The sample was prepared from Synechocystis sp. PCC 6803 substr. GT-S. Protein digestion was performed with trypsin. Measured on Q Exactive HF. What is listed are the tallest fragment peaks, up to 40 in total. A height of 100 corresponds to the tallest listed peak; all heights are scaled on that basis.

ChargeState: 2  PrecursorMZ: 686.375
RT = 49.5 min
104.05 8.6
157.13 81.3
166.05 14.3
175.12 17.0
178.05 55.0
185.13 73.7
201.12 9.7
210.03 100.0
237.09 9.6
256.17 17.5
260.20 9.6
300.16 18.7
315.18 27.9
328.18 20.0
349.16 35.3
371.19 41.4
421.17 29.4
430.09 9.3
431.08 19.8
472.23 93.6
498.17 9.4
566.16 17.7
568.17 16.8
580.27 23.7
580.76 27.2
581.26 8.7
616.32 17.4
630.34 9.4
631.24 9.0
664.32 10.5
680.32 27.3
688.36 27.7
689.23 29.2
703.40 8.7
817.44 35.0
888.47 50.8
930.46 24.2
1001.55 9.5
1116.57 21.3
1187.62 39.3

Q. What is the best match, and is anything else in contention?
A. AIADLANSQEVLK [99%]

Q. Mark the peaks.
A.
- y2 +LK, 260.20
- y6, 703.40
- y7 +N, 817.44
- y8 +A, 888.47
- y9 +L, 1001.55
- y10 +D, 1116.57
- y11 +A, 1187.62
- b2 +AI, 185.13
- b3 +A, 256.17
- b4 +D, 371.19
- a2, 157.13
- internal IAD, 300.16